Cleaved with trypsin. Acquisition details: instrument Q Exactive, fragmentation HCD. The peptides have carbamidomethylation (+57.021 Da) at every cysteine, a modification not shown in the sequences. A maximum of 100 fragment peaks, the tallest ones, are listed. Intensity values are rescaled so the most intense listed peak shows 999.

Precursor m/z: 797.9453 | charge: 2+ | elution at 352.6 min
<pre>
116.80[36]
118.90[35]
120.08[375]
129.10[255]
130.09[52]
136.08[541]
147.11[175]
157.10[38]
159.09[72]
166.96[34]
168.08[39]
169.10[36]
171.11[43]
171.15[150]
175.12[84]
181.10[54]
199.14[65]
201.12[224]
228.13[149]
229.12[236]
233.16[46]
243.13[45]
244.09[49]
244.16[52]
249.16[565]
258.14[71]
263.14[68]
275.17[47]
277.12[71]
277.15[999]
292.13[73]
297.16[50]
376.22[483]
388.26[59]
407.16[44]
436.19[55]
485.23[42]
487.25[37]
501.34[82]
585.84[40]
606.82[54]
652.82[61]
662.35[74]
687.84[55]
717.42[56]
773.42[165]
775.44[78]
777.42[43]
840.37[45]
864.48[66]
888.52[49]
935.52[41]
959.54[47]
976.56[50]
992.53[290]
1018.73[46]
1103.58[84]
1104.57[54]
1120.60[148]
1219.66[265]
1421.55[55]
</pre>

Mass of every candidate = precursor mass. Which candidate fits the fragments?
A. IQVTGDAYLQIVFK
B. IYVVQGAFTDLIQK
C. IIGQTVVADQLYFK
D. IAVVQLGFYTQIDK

(B)
Matched b and y ions by option: 1 for A, 12 for B, 1 for C and 2 for D.

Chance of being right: 99%
Peak labels: {"120.08": "imm. F", "129.10": "y1-H2O", "130.09": "y1-NH3", "136.08": "imm. Y", "147.11": "y1", "171.15": "int. VV-CO", "199.14": "int. VV", "201.12": "int. DL-CO", "228.13": "int. VQ", "229.12": "int. DL", "249.16": "a2", "258.14": "y2-NH3", "263.14": "int. YV", "275.17": "y2", "277.15": "b2", "376.22": "b3", "388.26": "y3", "501.34": "y4", "717.42": "y6", "864.48": "y7", "935.52": "y8", "992.53": "y9", "1103.58": "y10-NH3", "1120.60": "y10", "1219.66": "y11"}